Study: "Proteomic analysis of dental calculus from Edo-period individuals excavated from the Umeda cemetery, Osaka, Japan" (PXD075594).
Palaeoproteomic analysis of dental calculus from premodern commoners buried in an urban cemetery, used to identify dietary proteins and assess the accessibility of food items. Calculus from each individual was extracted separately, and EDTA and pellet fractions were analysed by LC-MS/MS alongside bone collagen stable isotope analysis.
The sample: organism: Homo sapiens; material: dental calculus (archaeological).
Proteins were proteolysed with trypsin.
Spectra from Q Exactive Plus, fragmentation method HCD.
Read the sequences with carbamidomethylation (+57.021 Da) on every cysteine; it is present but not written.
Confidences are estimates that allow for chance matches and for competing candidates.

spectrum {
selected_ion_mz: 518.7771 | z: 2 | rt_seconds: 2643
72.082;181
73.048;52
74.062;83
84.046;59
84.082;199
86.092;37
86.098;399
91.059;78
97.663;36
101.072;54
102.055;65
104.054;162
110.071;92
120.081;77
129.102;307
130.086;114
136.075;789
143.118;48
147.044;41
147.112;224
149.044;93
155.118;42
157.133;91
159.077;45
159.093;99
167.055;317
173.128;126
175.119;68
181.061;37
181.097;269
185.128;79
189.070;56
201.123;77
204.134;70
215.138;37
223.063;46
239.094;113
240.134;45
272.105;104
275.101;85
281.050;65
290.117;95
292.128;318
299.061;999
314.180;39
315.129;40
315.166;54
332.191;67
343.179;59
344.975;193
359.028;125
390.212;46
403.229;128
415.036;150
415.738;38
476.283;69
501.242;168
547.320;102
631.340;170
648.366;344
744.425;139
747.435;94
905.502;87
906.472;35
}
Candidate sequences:
#1 MGTVTATSLR, probability 0.99
Mods: none
Calculated monoisotopic mass: 1035.5383 Da
Precursor error: +1.3 ppm
Matched intensity: 23%
Measured neutral mass: 1035.540 Da
Fragment assignments: 72.082 Imm-V | 86.098 Imm-L/I | 104.054 Imm-M | 175.119 y1 | 189.070 b2 | 272.105 b3-H2O | 290.117 b3 | 415.738 y8-H2O^2 | 476.283 y4 | 547.320 y5 | 631.340 y6-NH3 | 648.366 y6 | 747.435 y7 | 905.502 y9